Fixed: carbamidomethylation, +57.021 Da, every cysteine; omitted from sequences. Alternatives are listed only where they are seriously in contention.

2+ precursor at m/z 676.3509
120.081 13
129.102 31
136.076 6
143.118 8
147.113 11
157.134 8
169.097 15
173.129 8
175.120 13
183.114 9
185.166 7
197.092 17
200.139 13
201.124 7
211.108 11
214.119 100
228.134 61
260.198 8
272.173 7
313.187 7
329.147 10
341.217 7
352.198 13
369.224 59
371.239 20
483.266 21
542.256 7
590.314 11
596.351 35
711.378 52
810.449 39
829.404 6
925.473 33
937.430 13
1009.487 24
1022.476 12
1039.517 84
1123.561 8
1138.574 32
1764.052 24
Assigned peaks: y1 = 175.120 | b2-NH3 = 197.092 | internal LN-CO = 200.139 | b2 = 214.119 | internal LN = 228.134 | y2 = 272.173 | b3 = 313.187 | internal VND = 329.147 | y3-NH3 = 352.198 | y3 = 369.224 | y4 = 483.266 | b5 = 542.256 | y5 = 596.351 | y6 = 711.378 | y7 = 810.449 | y8 = 925.473 | y9 = 1039.517 | y10 = 1138.574
Ranking:
1. VNVNDVDLNPPR	99%
Formula: C57H94N18O20
Precursor mass error: -1.4 ppm
Intensity explained: 69%
Bonds covered: 10 of 11
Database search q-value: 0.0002
Protein's organism: Candida albicans

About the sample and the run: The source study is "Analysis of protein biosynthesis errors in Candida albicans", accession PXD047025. The origin of the sample is Candida albicans. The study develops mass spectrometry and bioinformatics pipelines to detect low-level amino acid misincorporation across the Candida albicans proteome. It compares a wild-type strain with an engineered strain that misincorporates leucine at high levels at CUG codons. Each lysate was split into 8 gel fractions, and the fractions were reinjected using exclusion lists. Sample conditions: strain: T0; genotype: wild type; material: cells; medium: YPD; time: exponential phase (OD 1.0-1.5). Proteins were subjected to digestion with trypsin. Data were collected on Q Exactive.